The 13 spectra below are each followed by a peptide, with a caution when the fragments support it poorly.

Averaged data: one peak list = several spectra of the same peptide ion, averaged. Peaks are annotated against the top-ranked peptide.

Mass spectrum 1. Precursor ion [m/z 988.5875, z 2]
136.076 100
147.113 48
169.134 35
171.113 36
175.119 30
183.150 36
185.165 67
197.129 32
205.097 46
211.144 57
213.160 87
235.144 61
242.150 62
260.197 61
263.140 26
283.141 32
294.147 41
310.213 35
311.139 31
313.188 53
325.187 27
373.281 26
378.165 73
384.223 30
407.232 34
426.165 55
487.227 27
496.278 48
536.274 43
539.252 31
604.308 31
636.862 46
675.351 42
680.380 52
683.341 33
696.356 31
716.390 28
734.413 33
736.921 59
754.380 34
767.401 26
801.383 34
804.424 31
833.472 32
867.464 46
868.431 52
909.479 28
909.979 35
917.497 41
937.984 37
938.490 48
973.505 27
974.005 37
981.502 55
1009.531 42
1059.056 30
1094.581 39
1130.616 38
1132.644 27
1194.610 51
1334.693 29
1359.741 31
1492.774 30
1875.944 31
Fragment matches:
213.160: b2 +LV
734.413: b7
833.472: b8 +V
1132.644: b11 +SVL
716.390: b7-H2O
1359.741: b14-H2O
185.165: a2
136.076: immonium Y
Best match: LVYGSTLVSVLSASIAALVL
Match probability: 60%
Other candidates: none

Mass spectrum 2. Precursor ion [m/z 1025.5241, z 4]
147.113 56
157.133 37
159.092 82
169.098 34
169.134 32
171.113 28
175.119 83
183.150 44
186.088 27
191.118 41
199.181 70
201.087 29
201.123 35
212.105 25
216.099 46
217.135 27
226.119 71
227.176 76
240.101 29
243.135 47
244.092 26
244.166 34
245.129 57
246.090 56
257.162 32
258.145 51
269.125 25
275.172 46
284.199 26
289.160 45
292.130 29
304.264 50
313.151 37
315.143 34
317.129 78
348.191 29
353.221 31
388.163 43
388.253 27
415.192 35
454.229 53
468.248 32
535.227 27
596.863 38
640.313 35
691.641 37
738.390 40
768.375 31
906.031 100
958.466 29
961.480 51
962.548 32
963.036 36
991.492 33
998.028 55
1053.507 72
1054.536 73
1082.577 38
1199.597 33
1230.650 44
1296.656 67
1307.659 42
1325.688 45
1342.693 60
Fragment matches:
147.113: y1 +K
275.172: y2 +Q
388.253: y3 +L
998.028: y17(2+)
1342.693: y23(2+)
246.090: b2 +MN
317.129: b3 +A
388.163: b4 +A
535.227: b5 +F
257.162: y2-H2O
258.145: y2-NH3
313.151: internal PQS
348.191: internal YLA
415.192: internal WLD
454.229: internal PELN
640.313: internal PELNW
768.375: internal PELNWQ
159.092: immonium W
Best match: MNAAFPELNWQIPQSTYLAWLDLRPLNIDDNALQK
Match probability: 90%
Other candidates: none

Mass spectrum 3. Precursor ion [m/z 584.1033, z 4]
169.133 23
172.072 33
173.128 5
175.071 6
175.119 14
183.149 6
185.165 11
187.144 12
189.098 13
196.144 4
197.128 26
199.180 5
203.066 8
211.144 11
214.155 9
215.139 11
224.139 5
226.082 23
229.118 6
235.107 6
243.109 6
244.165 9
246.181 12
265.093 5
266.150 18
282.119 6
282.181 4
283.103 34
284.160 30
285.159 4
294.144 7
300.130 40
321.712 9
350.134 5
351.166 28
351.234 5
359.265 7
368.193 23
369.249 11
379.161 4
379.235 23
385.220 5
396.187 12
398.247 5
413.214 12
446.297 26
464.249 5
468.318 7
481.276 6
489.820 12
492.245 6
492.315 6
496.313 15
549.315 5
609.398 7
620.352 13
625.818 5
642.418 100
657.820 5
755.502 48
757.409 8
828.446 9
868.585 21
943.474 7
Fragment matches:
246.181: y2 +VK
359.265: y3 +L
446.297: y4 +S
642.418: y6 +PV
321.712: y6(2+)
755.502: y7 +L
868.585: y8 +L
468.318: b4
215.139: y4-NH3(2+)
369.249: y7-H2O(2+)
489.820: y9-H2O(2+)
199.180: a2
266.150: internal PVS-H2O
284.160: internal PVS
300.130: internal GNQ
413.214: internal GNQL
496.313: internal PVSLV
285.159: internal PVS M+1
Best match: LLQLSQGQAVKGNQLLPVSLVK
Match probability: 90%
Other candidates: none

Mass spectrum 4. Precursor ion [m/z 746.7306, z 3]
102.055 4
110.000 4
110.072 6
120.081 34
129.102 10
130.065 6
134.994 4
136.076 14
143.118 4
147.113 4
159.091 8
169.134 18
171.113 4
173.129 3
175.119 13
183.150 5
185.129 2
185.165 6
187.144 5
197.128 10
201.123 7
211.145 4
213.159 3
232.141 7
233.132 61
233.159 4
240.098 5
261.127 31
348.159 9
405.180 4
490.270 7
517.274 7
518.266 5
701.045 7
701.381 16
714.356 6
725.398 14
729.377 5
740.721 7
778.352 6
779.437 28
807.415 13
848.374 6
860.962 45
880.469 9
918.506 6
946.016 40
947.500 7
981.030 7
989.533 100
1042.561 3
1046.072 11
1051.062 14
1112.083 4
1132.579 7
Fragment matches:
175.119: y1 +R
807.415: y6
1132.579: y9 +PLD
701.381: y11(2+) +LR
779.437: y13(2+) +GV
860.962: y14(2+) +Y
946.016: y16(2+) +GL
989.533: y17(2+) +S
1046.072: y18(2+) +L
261.127: b2 +M[Oxidation]L
348.159: b3 +S
405.180: b4 +G
518.266: b5 +L
981.030: y17-NH3(2+)
197.128: b2-CH4SO
233.132: a2
490.270: a5
725.398: p-CH4SO(3+)
740.721: p-H2O(3+)
143.118: internal GL-CO
171.113: internal GL
173.129: internal LS-CO
183.150: internal PL-CO
185.165: internal VL-CO
201.123: internal LS
211.145: internal PL
213.159: internal VL
136.076: immonium Y
Best match: M[Oxidation]LSGLYGVLRPLDLMQPYR
Match probability: 99%
Other candidates: none

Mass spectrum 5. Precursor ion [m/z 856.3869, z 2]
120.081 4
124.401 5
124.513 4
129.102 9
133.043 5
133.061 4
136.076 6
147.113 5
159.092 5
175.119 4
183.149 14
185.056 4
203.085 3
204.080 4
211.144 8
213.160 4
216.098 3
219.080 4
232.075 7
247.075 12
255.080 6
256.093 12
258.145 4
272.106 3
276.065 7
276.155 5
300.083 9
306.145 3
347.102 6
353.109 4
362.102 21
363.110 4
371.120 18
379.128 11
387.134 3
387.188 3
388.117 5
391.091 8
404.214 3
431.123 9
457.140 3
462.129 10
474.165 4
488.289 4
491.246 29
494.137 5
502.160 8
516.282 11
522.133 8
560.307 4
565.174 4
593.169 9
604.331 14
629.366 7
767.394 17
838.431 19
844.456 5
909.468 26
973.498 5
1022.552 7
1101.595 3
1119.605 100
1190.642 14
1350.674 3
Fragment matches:
147.113: y1 +K
276.155: y2 +E
404.214: y3 +Q
491.246: y4 +S
604.331: y5 +I
767.394: y6 +Y
838.431: y7 +A
909.468: y8 +A
1022.552: y9 +I
1119.605: y10 +P
560.307: y10(2+)
1190.642: y11 +A
1350.674: y12 +C[Carbamidomethyl]
247.075: b2 +MD
362.102: b3 +D
522.133: b4 +C[Carbamidomethyl]
593.169: b5 +A
129.102: y1-H2O
258.145: y2-H2O
387.188: y3-NH3
1101.595: y10-H2O
219.080: a2
494.137: a4
565.174: a5
183.149: internal PI-CO
204.080: internal C[Carbamidomethyl]A-CO
211.144: internal PI
216.098: internal SQ
232.075: internal C[Carbamidomethyl]A
276.065: internal DC[Carbamidomethyl]
306.145: internal AAY
347.102: internal DC[Carbamidomethyl]A
391.091: internal DDC[Carbamidomethyl]
462.129: internal DDC[Carbamidomethyl]A
516.282: internal PIAAY
629.366: internal PIAAYI
133.043: immonium C(cam)
136.076: immonium Y
363.110: b3 M+1
Best match: MDDC[Carbamidomethyl]APIAAYISQEK
Match probability: 99%
Other candidates: none

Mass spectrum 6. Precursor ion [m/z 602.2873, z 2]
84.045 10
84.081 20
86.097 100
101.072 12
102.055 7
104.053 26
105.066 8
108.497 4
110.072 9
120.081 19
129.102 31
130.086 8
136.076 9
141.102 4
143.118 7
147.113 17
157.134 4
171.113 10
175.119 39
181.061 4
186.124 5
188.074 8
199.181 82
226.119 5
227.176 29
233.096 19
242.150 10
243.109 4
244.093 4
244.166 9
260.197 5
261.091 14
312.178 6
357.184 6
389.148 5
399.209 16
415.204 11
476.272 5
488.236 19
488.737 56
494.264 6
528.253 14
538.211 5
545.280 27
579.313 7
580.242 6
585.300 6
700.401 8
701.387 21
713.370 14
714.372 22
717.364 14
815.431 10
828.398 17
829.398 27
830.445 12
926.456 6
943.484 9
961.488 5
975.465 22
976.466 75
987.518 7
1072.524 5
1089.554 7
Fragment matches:
147.113: y1 +K
260.197: y2 +L
700.401: y6
815.431: y7 +N[Deamidated]
943.484: y8 +Q
1072.524: y9 +E
261.091: b2 +ME
389.148: b3 +Q
129.102: y1-H2O
130.086: y1-NH3
399.209: y7-H2O(2+)
926.456: y8-NH3
528.253: y9-NH3(2+)
233.096: a2
84.045: immonium E-H2O
84.081: immonium K-NH3
86.097: immonium L/I
101.072: immonium Q
102.055: immonium E
104.053: immonium M
Best match: MEQN[Deamidated]PQSQLK
Match probability: 95%
Other candidates: none

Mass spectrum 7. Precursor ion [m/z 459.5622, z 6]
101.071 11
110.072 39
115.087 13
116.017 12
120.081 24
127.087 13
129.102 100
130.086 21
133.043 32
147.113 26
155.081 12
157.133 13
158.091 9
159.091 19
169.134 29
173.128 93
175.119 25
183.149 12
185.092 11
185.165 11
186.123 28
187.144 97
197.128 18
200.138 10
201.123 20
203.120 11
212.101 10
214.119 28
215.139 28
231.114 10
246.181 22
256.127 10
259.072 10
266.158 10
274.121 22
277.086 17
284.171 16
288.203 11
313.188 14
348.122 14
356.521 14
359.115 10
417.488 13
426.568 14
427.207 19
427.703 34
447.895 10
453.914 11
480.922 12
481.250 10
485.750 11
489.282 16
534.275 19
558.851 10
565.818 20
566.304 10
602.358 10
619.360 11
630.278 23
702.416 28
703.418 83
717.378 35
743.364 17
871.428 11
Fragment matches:
147.113: y1 +K
284.171: y2 +H
630.278: y4 +C[Carbamidomethyl]W
743.364: y5 +I
871.428: y6 +Q
485.750: y7(2+) +V
534.275: y8(2+) +P
356.521: y8(3+)
277.086: b2 +M[Oxidation]E
348.122: b3 +A
129.102: y1-H2O
130.086: y1-NH3
266.158: y2-H2O
427.703: y6-NH3(2+)
259.072: b2-H2O
101.071: immonium Q
110.072: immonium H
133.043: immonium C(cam)
159.091: immonium W
Best match: M[Oxidation]EAAGKPTDKPNLVC[Carbamidomethyl]GPVQIC[Carbamidomethyl]WHK
Match probability: 90%
Other candidates: none

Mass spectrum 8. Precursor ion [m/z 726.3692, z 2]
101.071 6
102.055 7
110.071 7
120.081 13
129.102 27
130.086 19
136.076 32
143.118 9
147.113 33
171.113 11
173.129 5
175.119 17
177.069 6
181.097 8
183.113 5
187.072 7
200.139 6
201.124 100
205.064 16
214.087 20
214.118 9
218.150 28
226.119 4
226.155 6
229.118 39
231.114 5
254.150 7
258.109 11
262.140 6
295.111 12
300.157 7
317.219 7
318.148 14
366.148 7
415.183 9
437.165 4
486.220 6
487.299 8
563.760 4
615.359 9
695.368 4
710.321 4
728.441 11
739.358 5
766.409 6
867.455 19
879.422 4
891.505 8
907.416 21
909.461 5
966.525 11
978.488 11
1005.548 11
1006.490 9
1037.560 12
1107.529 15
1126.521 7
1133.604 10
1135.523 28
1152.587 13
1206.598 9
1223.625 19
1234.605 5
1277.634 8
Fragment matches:
175.119: y1 +R
487.299: y4 +AQI
615.359: y5 +Q
728.441: y6 +L
891.505: y7 +Y
205.064: b2 +M[Oxidation]G
318.148: b3 +L
254.150: b3-CH4SO
177.069: a2
101.071: immonium Q
136.076: immonium Y
Best match: M[Oxidation]GLQN[Deamidated]YLQAQIR
Match probability: 98%
Other candidates: none

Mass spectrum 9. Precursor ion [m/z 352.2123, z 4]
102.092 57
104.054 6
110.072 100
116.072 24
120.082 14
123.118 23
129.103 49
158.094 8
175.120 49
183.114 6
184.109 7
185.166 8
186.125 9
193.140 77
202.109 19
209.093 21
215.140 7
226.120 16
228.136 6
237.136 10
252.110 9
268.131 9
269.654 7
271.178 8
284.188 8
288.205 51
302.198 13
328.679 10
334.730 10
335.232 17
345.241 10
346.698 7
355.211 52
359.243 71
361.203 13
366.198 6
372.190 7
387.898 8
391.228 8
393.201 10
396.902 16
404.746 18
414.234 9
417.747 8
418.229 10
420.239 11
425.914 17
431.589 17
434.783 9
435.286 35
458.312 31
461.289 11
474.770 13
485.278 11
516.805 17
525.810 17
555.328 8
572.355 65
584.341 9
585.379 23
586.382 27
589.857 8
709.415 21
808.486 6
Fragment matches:
175.120: y1 +R
288.205: y2 +L
359.243: y3 +A
458.312: y4 +V
572.355: y5 +N
709.415: y6 +H
355.211: y6(2+)
808.486: y7 +V
404.746: y7(2+)
461.289: y8(2+) +L
525.810: y9(2+) +E
589.857: y10(2+) +K
431.589: y11(3+) +N
228.136: b2 +LN
485.278: b4 +KE
417.747: b7(2+) +LVH
474.770: b8(2+) +N
158.094: y1-NH3
271.178: y2-NH3
555.328: y5-NH3
346.698: y6-NH3(2+)
516.805: y9-H2O(2+)
237.136: internal VH
252.110: internal HN
372.190: internal NKE
110.072: immonium H
Best match: LNKELVHNVALR
Match probability: 99%
Other candidates: none

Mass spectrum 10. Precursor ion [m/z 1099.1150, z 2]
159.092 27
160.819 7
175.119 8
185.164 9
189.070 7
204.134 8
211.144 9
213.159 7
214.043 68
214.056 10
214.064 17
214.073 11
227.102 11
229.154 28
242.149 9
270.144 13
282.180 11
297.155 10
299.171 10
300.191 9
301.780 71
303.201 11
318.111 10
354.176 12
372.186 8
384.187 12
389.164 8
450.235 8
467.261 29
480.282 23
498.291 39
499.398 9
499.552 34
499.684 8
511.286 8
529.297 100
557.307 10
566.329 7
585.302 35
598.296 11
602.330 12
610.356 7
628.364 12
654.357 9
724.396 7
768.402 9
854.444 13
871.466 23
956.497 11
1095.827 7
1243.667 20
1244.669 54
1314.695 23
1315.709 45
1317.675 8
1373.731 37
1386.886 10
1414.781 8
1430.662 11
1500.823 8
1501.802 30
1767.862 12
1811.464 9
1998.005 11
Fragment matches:
204.134: y2 +GK
303.201: y3 +V
529.297: y5 +PE
628.364: y6 +V
1243.667: y12
1314.695: y13 +A
1500.823: y15 +SV
213.159: b2 +LV
300.191: b3 +S
511.286: y5-H2O
610.356: y6-H2O
282.180: b3-H2O
566.329: b6-H2O
185.164: a2
297.155: internal PAQ
299.171: internal NAL
372.186: internal SVNA
Best match: LVSVNALSVAPAQAFTVPEVGK
Match probability: 90%
Other candidates: none

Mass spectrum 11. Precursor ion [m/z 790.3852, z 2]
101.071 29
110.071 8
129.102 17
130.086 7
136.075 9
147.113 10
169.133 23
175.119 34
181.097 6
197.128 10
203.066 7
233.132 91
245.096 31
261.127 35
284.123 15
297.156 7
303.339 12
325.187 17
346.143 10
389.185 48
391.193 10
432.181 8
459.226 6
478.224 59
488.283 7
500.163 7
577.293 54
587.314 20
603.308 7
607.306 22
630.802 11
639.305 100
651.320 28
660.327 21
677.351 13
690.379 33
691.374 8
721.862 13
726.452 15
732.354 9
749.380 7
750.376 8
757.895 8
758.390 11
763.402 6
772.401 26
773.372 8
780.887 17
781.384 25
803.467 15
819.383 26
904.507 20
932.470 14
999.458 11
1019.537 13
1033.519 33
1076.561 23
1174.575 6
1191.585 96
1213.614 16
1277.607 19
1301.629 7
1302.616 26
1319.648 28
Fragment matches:
175.119: y1 +R
391.193: y3 +TD
478.224: y4 +S
577.293: y5 +V
690.379: y6 +I
803.467: y7 +L
904.507: y8 +T
1019.537: y9 +D
1076.561: y10 +G
1191.585: y11 +N[Deamidated]
1319.648: y12 +Q
660.327: y12(2+)
261.127: b2 +M[Oxidation]L
389.185: b3 +Q
1301.629: y12-H2O
1302.616: y12-NH3
651.320: y12-H2O(2+)
197.128: b2-CH4SO
325.187: b3-CH4SO
233.132: a2
758.390: p-CH4SO(2+)
781.384: p-H2O(2+)
101.071: immonium Q
691.374: y6 M+1
Best match: M[Oxidation]LQN[Deamidated]GDTLIVSTDR
Match probability: 99%
Other candidates: none

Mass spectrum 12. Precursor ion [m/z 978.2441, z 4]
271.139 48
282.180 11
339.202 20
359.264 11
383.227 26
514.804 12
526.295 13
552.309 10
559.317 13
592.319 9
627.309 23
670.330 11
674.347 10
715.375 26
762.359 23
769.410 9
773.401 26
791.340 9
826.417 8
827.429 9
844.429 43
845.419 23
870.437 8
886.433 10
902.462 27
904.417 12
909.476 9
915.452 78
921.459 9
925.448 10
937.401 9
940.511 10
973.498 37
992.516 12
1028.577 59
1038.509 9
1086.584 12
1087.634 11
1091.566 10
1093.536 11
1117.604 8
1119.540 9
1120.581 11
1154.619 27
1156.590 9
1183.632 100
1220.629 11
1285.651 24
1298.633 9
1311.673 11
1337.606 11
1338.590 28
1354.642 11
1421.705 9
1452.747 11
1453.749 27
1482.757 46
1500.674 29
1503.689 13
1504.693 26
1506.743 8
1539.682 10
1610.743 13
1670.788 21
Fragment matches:
552.309: y4
715.375: y5 +Y
844.429: y6 +E
915.452: y7 +A
1028.577: y8 +L
1156.590: y9 +Q
1285.651: y10 +E
282.180: b3 +LPA
1453.749: b13
826.417: y6-H2O
1220.629: y21-NH3(2+)
973.498: b18-H2O(2+)
1670.788: b30-H2O(2+)
339.202: internal QPL
827.429: y6-H2O M+1
845.419: y6 M+1
Best match: LPASILVHEN[Deamidated]SYQPLDKGALAQYDEQLAEYYLTR
Match probability: 90%
Other candidates: none

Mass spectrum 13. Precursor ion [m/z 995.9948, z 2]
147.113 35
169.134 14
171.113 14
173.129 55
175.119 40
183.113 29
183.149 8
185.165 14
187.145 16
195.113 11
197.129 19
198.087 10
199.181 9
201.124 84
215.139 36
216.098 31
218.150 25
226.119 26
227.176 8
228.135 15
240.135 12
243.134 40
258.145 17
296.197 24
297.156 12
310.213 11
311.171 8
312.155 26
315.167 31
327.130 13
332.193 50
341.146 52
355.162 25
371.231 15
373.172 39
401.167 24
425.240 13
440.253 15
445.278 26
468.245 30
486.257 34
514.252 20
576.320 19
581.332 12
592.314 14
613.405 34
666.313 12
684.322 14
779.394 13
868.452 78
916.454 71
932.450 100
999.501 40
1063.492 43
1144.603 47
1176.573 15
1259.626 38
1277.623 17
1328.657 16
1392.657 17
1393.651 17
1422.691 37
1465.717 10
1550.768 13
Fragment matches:
147.113: y1 +K
218.150: y2 +A
332.193: y3 +N
445.278: y4 +I
576.320: y5 +M
916.454: y8 +PQD
1063.492: y9 +M[Oxidation]
1176.573: y10 +L
1277.623: y11 +T
1392.657: y12 +D
201.124: b2 +LS
371.231: b4 +LG
486.257: b5 +D
315.167: y3-NH3
999.501: y9-CH4SO
1328.657: y12-CH4SO
183.113: b2-H2O
296.197: b3-H2O
468.245: b5-H2O
581.332: b6-H2O
173.129: a2
240.135: internal SLG-H2O
258.145: internal SLG
341.146: internal PQD
373.172: internal SLGD
401.167: internal GDLD
1393.651: y12 M+1
Best match: LSLGDLDTLM[Oxidation]PQDMINAK
Match probability: 60%
Other candidates: LSLGDLDTLMPQDM[Oxidation]INAK (40%)

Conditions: This one is from Escherichia coli. Fragmentation: HCD.